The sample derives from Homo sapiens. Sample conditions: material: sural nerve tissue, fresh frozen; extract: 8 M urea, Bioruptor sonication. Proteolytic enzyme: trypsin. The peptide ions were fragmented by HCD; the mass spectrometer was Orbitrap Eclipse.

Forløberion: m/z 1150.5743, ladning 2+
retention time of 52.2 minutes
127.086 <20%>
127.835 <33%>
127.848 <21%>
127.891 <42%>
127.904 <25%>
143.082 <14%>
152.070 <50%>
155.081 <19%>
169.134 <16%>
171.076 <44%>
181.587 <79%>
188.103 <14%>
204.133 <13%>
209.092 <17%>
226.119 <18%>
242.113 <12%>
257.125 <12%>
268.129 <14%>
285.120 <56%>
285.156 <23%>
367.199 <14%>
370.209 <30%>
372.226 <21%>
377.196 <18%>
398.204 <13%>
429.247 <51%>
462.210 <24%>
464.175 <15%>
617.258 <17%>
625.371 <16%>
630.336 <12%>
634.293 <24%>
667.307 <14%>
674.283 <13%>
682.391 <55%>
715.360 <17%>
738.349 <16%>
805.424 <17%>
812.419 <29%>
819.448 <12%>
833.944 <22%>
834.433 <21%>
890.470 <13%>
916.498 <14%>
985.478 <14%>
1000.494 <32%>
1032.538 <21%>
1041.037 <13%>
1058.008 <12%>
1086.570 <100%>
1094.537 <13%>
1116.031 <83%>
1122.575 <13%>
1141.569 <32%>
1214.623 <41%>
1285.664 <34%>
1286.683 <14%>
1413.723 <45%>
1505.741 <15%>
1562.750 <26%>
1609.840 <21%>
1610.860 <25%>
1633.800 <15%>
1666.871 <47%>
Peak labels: no assignments
Proposed sequence: not identified
Precursor neutral mass: 2299.134 Da